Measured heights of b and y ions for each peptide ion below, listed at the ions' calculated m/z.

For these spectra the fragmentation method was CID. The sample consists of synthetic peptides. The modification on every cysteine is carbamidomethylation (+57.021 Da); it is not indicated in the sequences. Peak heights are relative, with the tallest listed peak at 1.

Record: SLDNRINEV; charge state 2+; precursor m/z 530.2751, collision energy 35
201.123[0.079] = b2
247.129[0.012] = y2
293.651[0.001] = b5(2+)
316.150[0.008] = b3
361.172[0.031] = y3
407.214[0.141] = b7(2+)
430.193[0.017] = b4
430.217[0.017] = y7(2+)
471.736[1.000] = b8(2+)
474.256[0.028] = y4
486.759[0.021] = y8(2+)
586.294[0.029] = b5
630.357[0.005] = y5
699.378[0.095] = b6
744.400[0.017] = y6
813.421[0.085] = b7
859.427[0.089] = y7
942.464[0.019] = b8
972.511[0.001] = y8

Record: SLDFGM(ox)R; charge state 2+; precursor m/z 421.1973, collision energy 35
175.119[0.014] = y1
201.123[0.269] = b2
316.150[0.145] = b3
321.139[0.027] = y5(2+)
322.154[0.014] = y2
377.681[0.027] = y6(2+)
379.176[0.124] = y3
463.219[0.037] = b4
520.240[0.009] = b5
526.244[0.189] = y4
641.271[1.000] = y5
667.276[0.009] = b6
754.355[0.001] = y6

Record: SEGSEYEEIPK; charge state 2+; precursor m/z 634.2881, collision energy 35
217.082[0.177] = b2
244.166[0.459] = y2
274.103[0.058] = b3
308.171[0.003] = y5(2+)
357.250[0.105] = y3
361.135[0.048] = b4
454.224[0.059] = y7(2+)
486.292[0.094] = y4
490.178[0.091] = b5
497.740[0.004] = y8(2+)
526.251[0.066] = y9(2+)
590.772[0.032] = y10(2+)
615.335[0.177] = y5
653.241[0.037] = b6
778.398[0.422] = y6
782.284[0.058] = b7
907.441[0.246] = y7
911.326[0.107] = b8
994.473[0.127] = y8
1024.411[0.598] = b9
1051.494[1.000] = y9
1121.463[0.028] = b10
1180.537[0.001] = y10

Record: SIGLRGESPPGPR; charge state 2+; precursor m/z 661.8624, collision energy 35
201.123[0.028] = b2
258.145[0.089] = b3
272.172[0.028] = y2
292.679[0.004] = b6(2+)
329.193[0.022] = y3
357.201[0.011] = b7(2+)
370.190[0.011] = y7(2+)
371.229[0.027] = b4
426.246[0.199] = y4
449.243[0.021] = b9(2+)
476.752[0.035] = y9(2+)
497.769[0.042] = b10(2+)
523.299[0.543] = y5
526.280[0.028] = b11(2+)
527.330[0.210] = b5
533.294[0.070] = y10(2+)
561.804[0.079] = y11(2+)
584.352[0.066] = b6
610.331[1.000] = y6
618.346[0.089] = y12(2+)
713.394[0.761] = b7
739.373[0.084] = y7
796.395[0.680] = y8
800.426[0.496] = b8
897.479[0.042] = b9
952.496[0.005] = y9
994.532[0.016] = b10
1051.553[0.265] = b11
1122.601[0.008] = y11
1148.606[0.058] = b12

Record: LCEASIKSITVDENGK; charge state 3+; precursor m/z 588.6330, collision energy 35
204.134[0.005] = y2
224.114[0.001] = y4(2+)
274.122[0.085] = b2
281.627[0.006] = y5(2+)
318.177[0.007] = y3
331.161[0.018] = y6(2+)
381.685[0.042] = y7(2+)
403.165[0.057] = b3
438.227[0.028] = y8(2+)
445.226[0.040] = b8(2+)
447.220[0.057] = y4
474.202[0.056] = b4
481.743[0.039] = y9(2+)
501.768[0.070] = b9(2+)
545.791[0.067] = y10(2+)
552.292[0.109] = b10(2+)
561.234[0.081] = b5
562.247[0.187] = y5
602.333[0.069] = y11(2+)
645.849[0.069] = y12(2+)
659.340[0.021] = b12(2+)
661.315[0.155] = y6
674.318[0.072] = b6
681.367[0.209] = y13(2+)
723.861[0.054] = b13(2+)
745.888[1.000] = y14(2+)
762.363[0.288] = y7
802.413[0.026] = b7
809.393[0.053] = b15(2+)
825.904[0.264] = y15(2+)
875.447[0.030] = y8
889.445[0.029] = b8
962.479[0.058] = y9
1002.529[0.042] = b9
1090.574[0.006] = y10
1103.577[0.019] = b10
1317.672[0.002] = b12

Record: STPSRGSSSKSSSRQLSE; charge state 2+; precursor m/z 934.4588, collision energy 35
476.235[0.097] = y4
511.267[0.038] = y9(2+)
529.273[0.284] = b5
531.762[0.014] = b11(2+)
554.783[0.051] = y10(2+)
586.294[0.121] = b6
632.336[0.065] = y5
673.326[0.109] = b7
696.845[0.727] = b14(2+)
719.368[0.138] = y6
748.377[0.031] = y14(2+)
760.358[0.170] = b8
760.874[0.194] = b15(2+)
806.400[0.235] = y7
817.416[0.383] = b16(2+)
840.419[1.000] = y16(2+)
847.390[0.547] = b9
860.932[0.859] = b17(2+)
890.943[0.250] = y17(2+)
893.432[0.559] = y8
975.485[0.249] = b10
1021.527[0.280] = y9
1062.517[0.084] = b11
1108.559[0.194] = y10
1149.549[0.065] = b12
1195.591[0.125] = y11
1236.582[0.027] = b13
1282.623[0.137] = y12
1339.645[0.868] = y13
1392.683[0.034] = b14

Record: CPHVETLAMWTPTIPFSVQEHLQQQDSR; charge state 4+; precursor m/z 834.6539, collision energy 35
253.122[0.006] = y4(2+)
258.091[0.006] = b2
262.151[0.013] = y2
312.134[0.007] = b5(2+)
317.151[0.001] = y5(2+)
337.837[0.004] = y8(3+)
362.658[0.002] = b6(2+)
377.178[0.007] = y3
381.180[0.006] = y6(2+)
395.150[0.010] = b3
419.200[0.012] = b7(2+)
423.537[0.006] = y10(3+)
456.560[0.010] = y11(3+)
494.218[0.013] = b4
505.237[0.005] = y4
506.252[0.023] = y8(2+)
520.239[0.050] = b9(2+)
604.639[0.009] = y15(3+)
613.278[0.062] = b10(2+)
623.261[0.009] = b5
633.295[0.015] = y5
634.803[0.003] = y10(2+)
638.322[0.017] = y16(3+)
663.802[0.289] = b11(2+)
670.673[0.250] = y17(3+)
704.355[0.112] = y18(3+)
712.328[0.035] = b12(2+)
724.308[0.025] = b6
727.853[0.025] = y12(2+)
761.354[0.070] = y6
766.382[0.493] = y19(3+)
801.387[0.067] = y13(2+)
819.394[0.160] = b14(2+)
821.393[0.057] = b21(3+)
849.913[0.267] = y14(2+)
859.087[0.007] = b22(3+)
867.921[0.018] = b15(2+)
871.436[0.030] = y22(3+)
901.773[0.016] = b23(3+)
905.118[0.020] = y23(3+)
906.455[0.049] = y15(2+)
908.429[0.088] = b8
941.455[0.007] = b16(2+)
944.460[0.017] = b24(3+)
956.979[0.055] = y16(2+)
987.146[0.021] = b25(3+)
1005.506[1.000] = y17(2+)
1011.497[0.008] = y8
1025.488[0.009] = b26(3+)
1026.842[0.004] = y26(3+)
1034.505[0.016] = b18(2+)
1039.470[0.085] = b9
1056.029[0.200] = y18(2+)
1059.193[0.020] = y27(3+)
1098.534[0.020] = b19(2+)
1140.539[0.034] = y9
1149.069[0.050] = y19(2+)
1163.056[0.016] = b20(2+)
1214.589[0.013] = y20(2+)
1225.549[0.029] = b10
1231.585[0.005] = b21(2+)
1268.598[0.003] = y10
1306.650[0.003] = y22(2+)
1326.597[0.062] = b11
1352.156[0.004] = b23(2+)
1367.666[0.004] = y11
1454.698[0.002] = y12
1601.767[0.003] = y13
1637.781[0.002] = b14

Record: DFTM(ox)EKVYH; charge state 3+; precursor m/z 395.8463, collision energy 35
156.077[0.010] = y1
160.074[0.001] = y2(2+)
209.608[0.002] = y3(2+)
263.103[0.093] = b2
273.655[0.005] = y4(2+)
319.140[0.008] = y2
338.177[0.009] = y5(2+)
364.150[0.021] = b3
384.665[0.306] = b6(2+)
411.694[0.051] = y6(2+)
418.208[0.009] = y3
434.199[0.001] = b7(2+)
462.218[1.000] = y7(2+)
511.186[0.005] = b4
515.731[0.007] = b8(2+)
535.752[0.035] = y8(2+)
546.303[0.002] = y4
640.228[0.003] = b5
675.346[0.003] = y5
768.323[0.005] = b6
822.381[0.001] = y6
867.392[0.001] = b7
923.429[0.001] = y7

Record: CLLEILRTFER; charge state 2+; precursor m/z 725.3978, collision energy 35
274.122[0.121] = b2
304.162[0.013] = y2
387.206[0.246] = b3
411.235[0.035] = y6(2+)
451.230[0.091] = y3
467.777[0.338] = y7(2+)
500.286[0.015] = b8(2+)
516.249[0.157] = b4
532.298[0.036] = y8(2+)
552.278[0.258] = y4
588.840[0.134] = y9(2+)
629.333[0.151] = b5
638.342[0.041] = b10(2+)
645.382[0.080] = y10(2+)
708.379[1.000] = y5
742.417[0.028] = b6
821.463[0.054] = y6
898.518[0.120] = b7
934.547[0.082] = y7
999.566[0.019] = b8
1063.589[0.045] = y8
1146.634[0.082] = b9
1176.674[0.009] = y9
1275.677[0.453] = b10

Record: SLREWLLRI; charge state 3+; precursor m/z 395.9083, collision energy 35
132.102[0.056] = y1
201.123[0.091] = b2
201.147[0.091] = y3(2+)
243.637[0.005] = b4(2+)
257.689[0.241] = y4(2+)
288.203[0.418] = y2
336.677[0.443] = b5(2+)
350.729[0.120] = y5(2+)
357.224[0.278] = b3
401.287[1.000] = y3
415.250[0.042] = y6(2+)
449.761[0.106] = b7(2+)
486.267[0.068] = b4
493.301[0.799] = y7(2+)
514.371[0.425] = y4
527.811[0.080] = b8(2+)
549.843[0.147] = y8(2+)
672.346[0.204] = b5
700.450[0.009] = y5
785.430[0.021] = b6

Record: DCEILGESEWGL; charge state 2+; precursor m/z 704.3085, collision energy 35
276.065[0.039] = b2
375.203[0.096] = y3
405.107[0.122] = b3
504.245[0.086] = y4
518.192[0.290] = b4
591.277[1.000] = y5
631.276[0.295] = b5
688.297[0.214] = b6
720.320[0.084] = y6
777.341[0.365] = y7
817.340[0.816] = b7
890.425[0.408] = y8
904.372[0.087] = b8
1003.509[0.035] = y9
1033.414[0.301] = b9
1132.552[0.016] = y10
1219.494[0.080] = b10
1276.515[0.044] = b11